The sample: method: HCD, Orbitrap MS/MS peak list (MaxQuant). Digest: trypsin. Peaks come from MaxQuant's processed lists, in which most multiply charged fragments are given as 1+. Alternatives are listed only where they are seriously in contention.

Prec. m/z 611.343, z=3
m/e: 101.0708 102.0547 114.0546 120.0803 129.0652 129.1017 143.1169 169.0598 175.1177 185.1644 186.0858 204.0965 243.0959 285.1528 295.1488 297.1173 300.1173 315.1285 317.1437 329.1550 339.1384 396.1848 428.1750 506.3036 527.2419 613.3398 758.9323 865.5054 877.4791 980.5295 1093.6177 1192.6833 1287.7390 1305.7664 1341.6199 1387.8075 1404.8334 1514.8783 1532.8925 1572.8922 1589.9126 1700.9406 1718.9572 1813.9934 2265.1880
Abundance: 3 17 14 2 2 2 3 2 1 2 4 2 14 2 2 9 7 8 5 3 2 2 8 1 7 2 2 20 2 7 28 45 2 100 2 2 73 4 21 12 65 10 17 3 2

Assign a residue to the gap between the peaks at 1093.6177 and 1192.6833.
The match is valine (V): gap 99.0656, residue mass 99.0684.

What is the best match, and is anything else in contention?
[Acetyl]-AEGQVLVLDGRGHLLGR 99%

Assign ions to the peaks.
[(101.0708, "immonium Q"), (102.0547, "immonium E"), (114.0546, "b1"), (175.1177, "y1"), (186.0858, "internal GQ"), (243.0959, "b2"), (285.1528, "internal GQV"), (297.1173, "internal EGQ-H2O"), (300.1173, "b3"), (315.1285, "internal EGQ"), (329.1550, "internal DGR"), (428.1750, "b4"), (527.2419, "b5"), (865.5054, "y8"), (980.5295, "y9"), (1093.6177, "y10"), (1192.6833, "y11"), (1305.7664, "y12"), (1387.8075, "y13-NH3"), (1404.8334, "y13"), (1514.8783, "y14-H2O"), (1532.8925, "y14"), (1572.8922, "y15-NH3"), (1589.9126, "y15"), (1700.9406, "y16-H2O"), (1718.9572, "y16")]

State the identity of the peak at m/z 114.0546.
m/z 114.0546 is identified as b1, representing the first residue (A), charge 1+.

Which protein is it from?
Large ribosomal subunit protein uL13 (Rpl13a, P19253, Mus musculus), residues 2 to 18.